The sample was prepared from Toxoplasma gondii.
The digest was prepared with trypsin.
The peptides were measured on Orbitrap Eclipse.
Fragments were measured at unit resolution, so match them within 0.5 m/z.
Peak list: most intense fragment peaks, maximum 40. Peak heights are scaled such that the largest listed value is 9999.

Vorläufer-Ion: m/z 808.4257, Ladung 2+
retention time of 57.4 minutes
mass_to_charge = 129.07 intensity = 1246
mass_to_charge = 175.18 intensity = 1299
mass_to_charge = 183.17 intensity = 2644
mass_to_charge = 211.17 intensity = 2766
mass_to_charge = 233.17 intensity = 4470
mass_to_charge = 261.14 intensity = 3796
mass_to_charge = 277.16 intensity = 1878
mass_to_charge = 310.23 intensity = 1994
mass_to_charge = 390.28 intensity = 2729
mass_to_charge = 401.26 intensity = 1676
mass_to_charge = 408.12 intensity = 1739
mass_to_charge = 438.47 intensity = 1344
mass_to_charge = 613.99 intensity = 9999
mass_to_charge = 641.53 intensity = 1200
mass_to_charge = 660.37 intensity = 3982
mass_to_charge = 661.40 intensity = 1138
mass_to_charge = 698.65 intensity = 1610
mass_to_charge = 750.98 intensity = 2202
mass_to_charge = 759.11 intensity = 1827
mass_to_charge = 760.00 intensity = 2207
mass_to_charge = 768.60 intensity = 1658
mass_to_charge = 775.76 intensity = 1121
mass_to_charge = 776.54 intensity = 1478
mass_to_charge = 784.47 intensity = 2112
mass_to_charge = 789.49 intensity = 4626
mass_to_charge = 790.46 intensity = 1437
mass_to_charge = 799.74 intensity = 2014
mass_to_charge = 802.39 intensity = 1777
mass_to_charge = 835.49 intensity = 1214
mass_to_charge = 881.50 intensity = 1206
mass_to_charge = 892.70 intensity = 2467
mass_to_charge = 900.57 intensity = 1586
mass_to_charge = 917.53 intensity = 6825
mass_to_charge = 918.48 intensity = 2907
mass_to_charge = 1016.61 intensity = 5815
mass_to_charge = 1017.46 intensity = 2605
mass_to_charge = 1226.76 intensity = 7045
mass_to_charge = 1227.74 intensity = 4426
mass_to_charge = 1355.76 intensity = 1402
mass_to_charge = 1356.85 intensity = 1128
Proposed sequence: IFEPIVQEGGGVSQR 0.99
Theoretical neutral mass: 1614.8366 Da
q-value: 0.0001
Organism: Toxoplasma gondii
Measured neutral mass: 1614.837 Da
Residues the ladder does not order: I1-F2, P4-I5, G9-Q14
Peak assignments: [(175.18, "y1"), (233.17, "a2"), (261.14, "b2"), (390.28, "y3 or b3"), (613.99, "y12(2+)"), (660.37, "y7"), (661.40, "y7 iso1"), (789.49, "y8"), (790.46, "y8 iso1"), (799.74, "prec-18(2+)"), (900.57, "y9-17"), (917.53, "y9"), (918.48, "y9 iso1"), (1016.61, "y10"), (1017.46, "y10 iso1"), (1226.76, "y12"), (1227.74, "y12 iso1"), (1355.76, "y13"), (1356.85, "y13 iso1")]